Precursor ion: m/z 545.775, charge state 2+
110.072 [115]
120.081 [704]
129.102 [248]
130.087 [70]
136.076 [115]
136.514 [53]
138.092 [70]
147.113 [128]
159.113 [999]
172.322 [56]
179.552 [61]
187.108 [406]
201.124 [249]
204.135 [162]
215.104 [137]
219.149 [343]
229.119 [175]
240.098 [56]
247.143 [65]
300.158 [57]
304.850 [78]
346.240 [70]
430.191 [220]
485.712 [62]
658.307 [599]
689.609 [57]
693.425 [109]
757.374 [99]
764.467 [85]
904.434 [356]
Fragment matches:
147.11	y1 +K
204.14	y2 +G
430.19	y4 +EN[-17.0265]
658.31	y6 +LD
757.37	y7 +V
904.43	y8 +F
187.11	b2 +SV
129.10	y1-H2O
130.09	y1-NH3
159.11	a2
201.12	int LD-CO
219.15	int VF-CO
229.12	int LD
247.14	int VF
120.08	immonium F
Interpretation: SVFVLDEN[-17.0265]GK (confidence 75%)

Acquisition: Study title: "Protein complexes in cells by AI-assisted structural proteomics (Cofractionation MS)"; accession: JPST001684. Sample from Bacillus subtilis subsp. subtilis str. 168. Digestion protease: trypsin. Measured on Q Exactive.